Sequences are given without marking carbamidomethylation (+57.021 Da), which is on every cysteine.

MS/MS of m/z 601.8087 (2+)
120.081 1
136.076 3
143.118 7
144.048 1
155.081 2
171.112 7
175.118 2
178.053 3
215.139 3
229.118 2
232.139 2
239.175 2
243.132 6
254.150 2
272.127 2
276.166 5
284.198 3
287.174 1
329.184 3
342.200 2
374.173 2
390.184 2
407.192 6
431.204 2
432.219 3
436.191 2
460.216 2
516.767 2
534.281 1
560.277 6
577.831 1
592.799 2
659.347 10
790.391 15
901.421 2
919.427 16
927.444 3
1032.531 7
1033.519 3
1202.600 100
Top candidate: AVIEMVQEAGR (prob. 90%)
Chemical formula: C50H87N15O17S
Monoisotopic mass: 1201.6125 Da
Intensity explained: 36%
Cleavages seen: 8 of 10
Protein: Aprataxin (APTX, Q7Z2E3)
Residues: 306-316
Specificity: one end was not made by the enzyme
Stretches of unproven order: A1-V2, E8-A9
Annotation: 143.118 -> a2 | 171.112 -> b2 | 175.118 -> y1 | 232.139 -> y2 | 272.127 -> y5-NH3²⁺ | 284.198 -> b3 | 342.200 -> internal VIE | 374.173 -> internal IEM | 432.219 -> y4 | 460.216 -> y8²⁺ | 516.767 -> y9²⁺ | 560.277 -> y5 | 592.799 -> prec-H2O²⁺ | 659.347 -> y6 | 790.391 -> y7 | 901.421 -> y8-H2O | 919.427 -> y8 | 1032.531 -> y9

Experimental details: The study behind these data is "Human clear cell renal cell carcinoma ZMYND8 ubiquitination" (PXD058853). The origin of the sample is Homo sapiens. Experimental condition: strain: HEK293T; material: cell lysate immunoprecipitate; genotype: overexpression of tagged ZMYND8, ubiquitin and SPOP. The digestion used trypsin. MS used: LTQ Orbitrap Elite. The peak lists were processed by MaxQuant, which moves fragments of known charge to their 1+ m/z.